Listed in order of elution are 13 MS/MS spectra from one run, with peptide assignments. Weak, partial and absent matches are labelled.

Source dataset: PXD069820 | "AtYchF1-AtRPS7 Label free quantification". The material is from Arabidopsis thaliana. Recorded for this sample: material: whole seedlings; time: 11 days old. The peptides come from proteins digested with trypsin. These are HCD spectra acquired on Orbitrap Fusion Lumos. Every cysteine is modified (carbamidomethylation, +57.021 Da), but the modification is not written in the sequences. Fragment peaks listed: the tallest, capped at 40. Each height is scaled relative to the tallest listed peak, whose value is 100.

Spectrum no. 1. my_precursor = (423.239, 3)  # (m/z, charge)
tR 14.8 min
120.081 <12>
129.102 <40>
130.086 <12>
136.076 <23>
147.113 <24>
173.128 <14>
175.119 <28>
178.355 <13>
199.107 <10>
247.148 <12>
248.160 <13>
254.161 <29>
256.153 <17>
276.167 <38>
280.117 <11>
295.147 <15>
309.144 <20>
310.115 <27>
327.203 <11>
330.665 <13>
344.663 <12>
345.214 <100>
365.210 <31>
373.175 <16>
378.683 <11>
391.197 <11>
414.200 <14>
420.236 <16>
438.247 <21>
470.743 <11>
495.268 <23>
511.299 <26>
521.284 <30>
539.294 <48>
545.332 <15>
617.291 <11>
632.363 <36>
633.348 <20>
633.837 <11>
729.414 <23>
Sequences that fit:
- PRPSTPSSIPTK (prob. 0.99)
Peaks accounted for:
129.102: y1-H2O
130.086: y1-NH3
147.113: y1
199.107: int. TP
248.160: y2
254.161: b2
327.203: y3-H2O
345.214: y3
365.210: y7++
373.175: int. STPS
420.236: b4-H2O
438.247: b4
511.299: a5
521.284: b5-H2O
539.294: b5
545.332: y5
632.363: y6
729.414: y7

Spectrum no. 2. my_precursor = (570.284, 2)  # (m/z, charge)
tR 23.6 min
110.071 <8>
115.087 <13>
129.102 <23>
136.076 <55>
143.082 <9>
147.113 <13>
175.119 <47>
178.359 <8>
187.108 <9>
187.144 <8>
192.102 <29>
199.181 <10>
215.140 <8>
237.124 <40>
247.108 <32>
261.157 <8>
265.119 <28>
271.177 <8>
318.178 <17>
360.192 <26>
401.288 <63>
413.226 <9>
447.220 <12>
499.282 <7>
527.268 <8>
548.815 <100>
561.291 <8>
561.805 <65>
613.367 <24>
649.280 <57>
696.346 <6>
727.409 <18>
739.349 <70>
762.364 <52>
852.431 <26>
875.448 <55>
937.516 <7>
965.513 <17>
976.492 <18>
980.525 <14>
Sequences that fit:
- YTLLSDEGNK (prob. 0.99)
Cleavage: one end was not made by the enzyme
Peaks accounted for:
129.102: y1-H2O
136.076: imm Y
147.113: y1
237.124: a2
247.108: b2-H2O
261.157: y2
265.119: b2
318.178: y3
360.192: b3-H2O
447.220: y4
649.280: y6
762.364: y7
875.448: y8
976.492: y9

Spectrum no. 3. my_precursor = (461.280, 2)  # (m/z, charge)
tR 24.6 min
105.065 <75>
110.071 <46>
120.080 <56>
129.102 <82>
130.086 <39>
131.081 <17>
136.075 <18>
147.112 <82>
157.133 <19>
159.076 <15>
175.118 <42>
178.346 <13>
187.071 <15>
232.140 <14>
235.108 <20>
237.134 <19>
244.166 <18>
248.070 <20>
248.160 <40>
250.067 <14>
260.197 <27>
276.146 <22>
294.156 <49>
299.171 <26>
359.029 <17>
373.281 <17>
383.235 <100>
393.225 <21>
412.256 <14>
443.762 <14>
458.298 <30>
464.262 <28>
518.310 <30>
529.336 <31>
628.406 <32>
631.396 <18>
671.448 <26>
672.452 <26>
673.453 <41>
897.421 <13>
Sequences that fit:
- GVHVAPITK (prob. 0.99)
Cleavage: one end was not made by the enzyme
Peaks accounted for:
110.071: imm H
129.102: a2
130.086: y1-NH3
147.112: y1
237.134: int. VH
248.160: y2
276.146: b3-H2O
294.156: b3
383.235: y7++
393.225: b4
458.298: y4
464.262: b5
529.336: y5
628.406: y6

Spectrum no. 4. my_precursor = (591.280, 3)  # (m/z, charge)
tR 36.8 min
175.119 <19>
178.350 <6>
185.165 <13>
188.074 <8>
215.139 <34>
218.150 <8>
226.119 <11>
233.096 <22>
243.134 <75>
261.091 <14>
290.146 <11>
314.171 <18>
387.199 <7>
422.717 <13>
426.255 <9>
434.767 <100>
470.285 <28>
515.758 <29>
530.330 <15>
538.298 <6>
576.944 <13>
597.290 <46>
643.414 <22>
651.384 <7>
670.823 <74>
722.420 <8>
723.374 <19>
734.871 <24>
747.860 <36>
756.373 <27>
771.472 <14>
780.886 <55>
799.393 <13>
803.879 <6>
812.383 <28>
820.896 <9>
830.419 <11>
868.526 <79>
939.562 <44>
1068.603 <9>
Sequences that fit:
- MEK[Carbamyl]FYWAPTREDR (prob. 0.55)
- [Carbamyl]-MEKFYWAPTREDR (prob. 0.35)
The peaks do not settle the modification site.
Peaks accounted for (first sequence):
175.119: y1
233.096: a2
261.091: b2
290.146: y2
387.199: y6++
422.717: y7++
515.758: y8++
597.290: y9++
670.823: y10++
747.860: y11-NH3++
756.373: y11++
812.383: y12-NH3++
820.896: y12++

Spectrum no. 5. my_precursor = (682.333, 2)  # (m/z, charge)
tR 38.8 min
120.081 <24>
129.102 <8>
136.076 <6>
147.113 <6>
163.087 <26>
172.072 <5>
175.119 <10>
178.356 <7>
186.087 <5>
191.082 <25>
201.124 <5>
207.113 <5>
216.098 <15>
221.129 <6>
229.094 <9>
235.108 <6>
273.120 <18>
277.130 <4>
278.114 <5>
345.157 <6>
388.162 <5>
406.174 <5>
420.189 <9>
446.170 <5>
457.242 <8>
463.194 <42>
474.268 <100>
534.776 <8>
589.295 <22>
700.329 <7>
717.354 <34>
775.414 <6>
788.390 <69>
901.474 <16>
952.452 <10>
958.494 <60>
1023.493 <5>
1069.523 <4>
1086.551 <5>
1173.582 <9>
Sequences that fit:
- [Carbamyl]-FSQGLAQDPTTR (prob. 0.90)
Peaks accounted for:
120.081: imm F
163.087: a1
175.119: y1
186.087: int. QG
191.082: b1
216.098: int. SQ
273.120: int. SQG
278.114: b2
388.162: b3-H2O
406.174: b3
446.170: b4-NH3
457.242: y4-NH3
463.194: b4
474.268: y4
534.776: y10-H2O++
589.295: y5
700.329: y6-NH3
717.354: y6
788.390: y7
901.474: y8
958.494: y9
1069.523: y10-NH3
1086.551: y10
1173.582: y11

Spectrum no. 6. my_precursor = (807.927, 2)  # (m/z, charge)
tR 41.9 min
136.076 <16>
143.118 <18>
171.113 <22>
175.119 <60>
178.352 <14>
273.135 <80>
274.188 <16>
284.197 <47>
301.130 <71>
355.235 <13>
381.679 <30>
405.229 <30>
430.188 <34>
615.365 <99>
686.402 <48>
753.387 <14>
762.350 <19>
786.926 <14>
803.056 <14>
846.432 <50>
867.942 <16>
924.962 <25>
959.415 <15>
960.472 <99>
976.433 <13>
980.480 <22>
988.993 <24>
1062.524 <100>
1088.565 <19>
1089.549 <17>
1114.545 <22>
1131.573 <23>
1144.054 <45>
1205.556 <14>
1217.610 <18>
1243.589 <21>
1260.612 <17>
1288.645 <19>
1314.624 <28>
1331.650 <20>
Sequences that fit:
- GLIAEK[Carbamyl]NCAPIMVR (prob. 0.90)
Peaks accounted for:
143.118: a2
171.113: b2
175.119: y1
274.188: y2
284.197: b3
355.235: b4
405.229: y3
615.365: y5
686.402: y6
846.432: y7
960.472: y8
1114.545: y9-NH3
1131.573: y9
1243.589: y10-NH3
1260.612: y10
1314.624: y11-NH3
1331.650: y11

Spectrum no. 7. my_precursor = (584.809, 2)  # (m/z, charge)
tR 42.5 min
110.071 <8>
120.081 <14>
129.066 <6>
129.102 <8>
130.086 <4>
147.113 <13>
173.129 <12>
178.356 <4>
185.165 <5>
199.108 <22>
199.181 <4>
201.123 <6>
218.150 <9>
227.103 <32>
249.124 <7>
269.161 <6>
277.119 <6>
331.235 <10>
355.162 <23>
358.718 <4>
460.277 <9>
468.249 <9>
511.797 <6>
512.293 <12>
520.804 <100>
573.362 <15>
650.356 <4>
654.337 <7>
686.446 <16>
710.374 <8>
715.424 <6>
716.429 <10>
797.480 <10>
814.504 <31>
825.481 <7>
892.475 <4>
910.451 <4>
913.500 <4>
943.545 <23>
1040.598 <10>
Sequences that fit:
- SLNTVWAQHL (prob. 0.80)
Peaks accounted for:
110.071: imm H
173.129: a2
201.123: b2
269.161: y2
468.249: y4
654.337: y5

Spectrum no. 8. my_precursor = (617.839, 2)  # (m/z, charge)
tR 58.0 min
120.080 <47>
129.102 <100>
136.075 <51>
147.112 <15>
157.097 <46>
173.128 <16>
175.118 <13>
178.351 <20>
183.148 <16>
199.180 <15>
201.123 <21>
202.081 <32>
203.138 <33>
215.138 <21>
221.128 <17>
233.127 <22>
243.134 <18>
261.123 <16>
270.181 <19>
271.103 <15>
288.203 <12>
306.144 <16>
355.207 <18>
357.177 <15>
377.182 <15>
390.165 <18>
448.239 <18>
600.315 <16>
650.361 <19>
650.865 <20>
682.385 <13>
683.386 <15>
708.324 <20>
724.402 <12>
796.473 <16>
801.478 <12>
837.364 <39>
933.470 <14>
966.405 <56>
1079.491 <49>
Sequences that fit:
- AAYALSEGLGVIA (prob. 0.75)
Peaks accounted for:
136.075: imm Y
203.138: y2
306.144: b3
377.182: b4
933.470: b10

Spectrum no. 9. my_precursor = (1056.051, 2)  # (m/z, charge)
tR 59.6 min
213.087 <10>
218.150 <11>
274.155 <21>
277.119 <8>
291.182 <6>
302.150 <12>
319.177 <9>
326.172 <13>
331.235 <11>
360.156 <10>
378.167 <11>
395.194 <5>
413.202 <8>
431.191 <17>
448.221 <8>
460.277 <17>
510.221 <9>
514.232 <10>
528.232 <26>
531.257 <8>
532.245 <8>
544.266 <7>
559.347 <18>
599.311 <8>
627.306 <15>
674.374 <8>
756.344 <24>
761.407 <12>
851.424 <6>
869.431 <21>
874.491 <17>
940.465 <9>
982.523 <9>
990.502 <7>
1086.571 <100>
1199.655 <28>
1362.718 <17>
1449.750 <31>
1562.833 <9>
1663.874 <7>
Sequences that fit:
- [Carbamyl]-KFETLSYLPDLSDVELAK (prob. 0.55)
- K[Carbamyl]FETLSYLPDLSDVELAK (prob. 0.35)
The peaks do not settle the modification site.
Peaks accounted for (first sequence):
213.087: int. PD
218.150: y2
277.119: int. FE
291.182: a2
302.150: b2-NH3
319.177: b2
326.172: int. LPD
331.235: y3
360.156: int. FET-H2O
378.167: int. FET
413.202: int. PDLS
431.191: b3-NH3
448.221: b3
460.277: y4
528.232: int. PDLSD
531.257: b4-H2O
532.245: b4-NH3
559.347: y5
674.374: y6
761.407: y7
874.491: y8
1086.571: y10
1199.655: y11
1362.718: y12
1449.750: y13
1562.833: y14
1663.874: y15

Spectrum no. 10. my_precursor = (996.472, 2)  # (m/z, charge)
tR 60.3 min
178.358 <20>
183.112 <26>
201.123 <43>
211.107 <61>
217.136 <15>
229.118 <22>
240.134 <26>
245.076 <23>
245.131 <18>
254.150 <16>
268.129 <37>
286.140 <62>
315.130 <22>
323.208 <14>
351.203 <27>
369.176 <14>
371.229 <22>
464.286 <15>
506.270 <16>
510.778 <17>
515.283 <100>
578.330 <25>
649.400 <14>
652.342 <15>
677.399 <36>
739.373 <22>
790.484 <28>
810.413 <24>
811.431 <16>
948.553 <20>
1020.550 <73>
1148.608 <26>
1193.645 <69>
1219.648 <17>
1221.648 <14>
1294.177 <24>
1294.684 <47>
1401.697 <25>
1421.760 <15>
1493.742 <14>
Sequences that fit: no confident match

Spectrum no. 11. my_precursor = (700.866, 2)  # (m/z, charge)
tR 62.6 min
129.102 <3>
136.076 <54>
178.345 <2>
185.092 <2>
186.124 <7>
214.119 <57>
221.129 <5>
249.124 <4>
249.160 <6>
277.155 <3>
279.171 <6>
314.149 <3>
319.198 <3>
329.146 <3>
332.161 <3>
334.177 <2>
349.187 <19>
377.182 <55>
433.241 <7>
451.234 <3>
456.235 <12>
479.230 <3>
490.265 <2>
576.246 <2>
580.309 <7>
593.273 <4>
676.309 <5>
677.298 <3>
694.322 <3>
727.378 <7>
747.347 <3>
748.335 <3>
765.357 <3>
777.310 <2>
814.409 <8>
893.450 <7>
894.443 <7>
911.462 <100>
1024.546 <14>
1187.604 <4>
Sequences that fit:
- [Carbamyl]-GLYLPSFFNTAK (prob. 0.85)
Peaks accounted for:
129.102: y1-H2O
136.076: imm Y
185.092: int. PS
186.124: a2
214.119: b2
249.160: int. LY-CO
277.155: int. LY
314.149: int. PSF-H2O
319.198: y3
332.161: int. PSF
349.187: a3
377.182: b3
433.241: y4
456.235: y8++
479.230: int. PSFF
490.265: b4
580.309: y5
593.273: int. PSFFN
694.322: int. PSFFNT
727.378: y6
814.409: y7
893.450: y8-H2O
894.443: y8-NH3
911.462: y8
1024.546: y9
1187.604: y10

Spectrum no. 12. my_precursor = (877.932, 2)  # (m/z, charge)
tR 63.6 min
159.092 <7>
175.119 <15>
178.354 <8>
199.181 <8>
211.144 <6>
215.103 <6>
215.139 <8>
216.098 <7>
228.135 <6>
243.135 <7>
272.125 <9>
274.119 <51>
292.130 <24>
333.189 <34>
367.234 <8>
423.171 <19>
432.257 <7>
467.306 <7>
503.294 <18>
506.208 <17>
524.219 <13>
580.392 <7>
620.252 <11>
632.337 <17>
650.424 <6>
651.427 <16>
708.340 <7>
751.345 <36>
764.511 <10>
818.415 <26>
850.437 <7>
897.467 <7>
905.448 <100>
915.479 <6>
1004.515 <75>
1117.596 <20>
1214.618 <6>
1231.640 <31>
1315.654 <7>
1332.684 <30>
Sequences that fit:
- [Carbamyl]-TFMTNLVSWEAVSAR (prob. 0.90)
Peaks accounted for:
159.092: imm W
175.119: y1
216.098: int. TN
228.135: int. NL
274.119: b2-H2O
292.130: b2
333.189: y3
423.171: b3
432.257: y4
503.294: y5
506.208: b4-H2O
524.219: b4
620.252: b5-H2O
632.337: y6
751.345: b6
818.415: y7
905.448: y8
1004.515: y9
1117.596: y10
1214.618: y11-NH3
1231.640: y11
1315.654: y12-NH3
1332.684: y12

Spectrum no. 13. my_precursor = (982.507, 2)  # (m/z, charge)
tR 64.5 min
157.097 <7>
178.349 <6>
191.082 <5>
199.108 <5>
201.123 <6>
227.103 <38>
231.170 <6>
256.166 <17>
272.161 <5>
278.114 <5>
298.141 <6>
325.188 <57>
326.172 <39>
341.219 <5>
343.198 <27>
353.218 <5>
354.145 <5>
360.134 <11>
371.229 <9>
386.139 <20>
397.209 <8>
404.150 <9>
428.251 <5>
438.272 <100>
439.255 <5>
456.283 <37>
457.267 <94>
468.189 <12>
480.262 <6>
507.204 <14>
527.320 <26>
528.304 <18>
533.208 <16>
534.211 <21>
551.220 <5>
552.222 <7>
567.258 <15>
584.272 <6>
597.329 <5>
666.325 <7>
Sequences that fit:
- [Carbamyl]-FYNVVVEELPSNVADLL (prob. 0.30)
Peaks accounted for:
191.082: b1
354.145: b2
468.189: b3
567.258: b4
666.325: b5